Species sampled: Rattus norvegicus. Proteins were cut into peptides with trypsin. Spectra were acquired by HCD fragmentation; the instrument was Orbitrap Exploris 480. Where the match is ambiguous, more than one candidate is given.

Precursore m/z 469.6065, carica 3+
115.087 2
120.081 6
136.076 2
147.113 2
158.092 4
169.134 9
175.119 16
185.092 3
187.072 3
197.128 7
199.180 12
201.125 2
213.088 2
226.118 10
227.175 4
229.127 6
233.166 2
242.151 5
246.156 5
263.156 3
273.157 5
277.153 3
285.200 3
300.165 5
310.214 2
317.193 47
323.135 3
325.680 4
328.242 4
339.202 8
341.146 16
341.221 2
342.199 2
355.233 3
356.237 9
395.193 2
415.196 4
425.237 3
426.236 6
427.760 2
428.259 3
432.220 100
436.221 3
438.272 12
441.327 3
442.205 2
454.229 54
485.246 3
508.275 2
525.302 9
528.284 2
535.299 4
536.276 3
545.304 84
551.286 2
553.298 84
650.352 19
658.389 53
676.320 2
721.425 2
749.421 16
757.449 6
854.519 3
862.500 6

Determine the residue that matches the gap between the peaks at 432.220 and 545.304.
A gap of 113.084 fits leucine or isoleucine (L/I), residue mass 113.084.

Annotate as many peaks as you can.
mz,ion
175.12,y1
246.16,y2
317.19,y3
432.22,y4
545.30,y5
273.16,y5^2+
658.39,y6
427.76,y8^2+
213.09,b2
341.15,b3
454.23,b4
553.30,b5
650.35,b6
749.42,b7
862.50,b8
158.09,y1-17
229.13,y2-17
300.17,y3-17
415.20,y4-17
528.28,y5-17
323.14,b3-18
436.22,b4-18
536.28,b5-17
185.09,a2
426.24,a4
525.30,a5
721.43,a7
169.13,internal-VP-28
187.07,internal-DA
197.13,internal-VP
199.18,internal-LI-28
226.12,internal-PQ
227.18,internal-LI
242.15,internal-QL
310.21,internal-LVP
339.20,internal-PQL
341.22,internal-QLV
438.27,internal-PQLV

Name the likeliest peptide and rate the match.
DPQLVPVLIDAAR (99%)

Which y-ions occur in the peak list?
y1, y2, y3, y4, y5, y6 and y8.

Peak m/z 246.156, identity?
You are looking at y2 at m/z 246.156, which corresponds to the last 2 residues (AR), charge 1+.